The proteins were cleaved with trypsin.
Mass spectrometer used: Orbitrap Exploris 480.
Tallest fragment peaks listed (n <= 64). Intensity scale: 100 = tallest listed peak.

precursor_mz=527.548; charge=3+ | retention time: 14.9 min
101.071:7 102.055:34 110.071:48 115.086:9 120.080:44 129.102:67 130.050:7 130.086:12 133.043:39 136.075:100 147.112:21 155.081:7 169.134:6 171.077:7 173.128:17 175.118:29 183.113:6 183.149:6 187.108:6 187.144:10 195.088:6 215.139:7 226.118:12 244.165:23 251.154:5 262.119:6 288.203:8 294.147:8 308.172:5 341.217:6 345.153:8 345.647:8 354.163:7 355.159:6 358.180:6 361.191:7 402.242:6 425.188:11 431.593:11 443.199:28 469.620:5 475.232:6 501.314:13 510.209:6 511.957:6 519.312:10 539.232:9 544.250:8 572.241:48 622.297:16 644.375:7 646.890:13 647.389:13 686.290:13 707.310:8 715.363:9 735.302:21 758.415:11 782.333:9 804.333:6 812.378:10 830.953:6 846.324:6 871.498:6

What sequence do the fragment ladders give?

The uncharged mass of the precursor at m/z 527.548 (3+) is 1579.622 Da.

The y ladder begins at 19.018 (water plus a proton) and is read from the C-terminus:
y1 147.112: +128.094 = K
y2 294.147: +147.035 = M(+15.99)
y3 425.188: +131.041 = M
y4 539.232: +114.044 = N
y5 686.290: +147.058 = F
y6 846.324: +160.034 = C(+57.02)
Between the last y ion and the whole peptide (MH+): 734.31 = residues left unassigned

The b-ion series, read from the N-terminus, with a start of 1.007 (one proton):
b(n) 443.199: +442.192 = residues left unassigned
b(n) 572.241: +129.042 = E
b(n) 735.302: +163.061 = Y

Together the steps give (442.192 Da)EYC[Carbamidomethyl]FNMM[Oxidation]K, with each open stretch written as its mass.

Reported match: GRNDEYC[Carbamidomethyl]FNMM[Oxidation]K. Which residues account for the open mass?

Gap 442.192 -> GRND (442.192)
Peptide mass: 1579.622 Da (calculated).

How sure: probable
Other contenders: GRNDEYC[Carbamidomethyl]FNM[Oxidation]MK, unlikely
Ions assigned, taking the likeliest candidate:
E immonium 102.055
F immonium 120.080
y1-H2O 129.102
y1-NH3 130.086
C(cam) immonium 133.043
Y immonium 136.075
y1 147.112
y2 294.147
y3-CH4SO 361.191
y3 425.188
b4 443.199
y4-CH4SO 475.232
y4 539.232
b5 572.241
y5-CH4SO 622.297
y5 686.290
a6 707.310
b6 735.302
y6-CH4SO 782.333
y6 846.324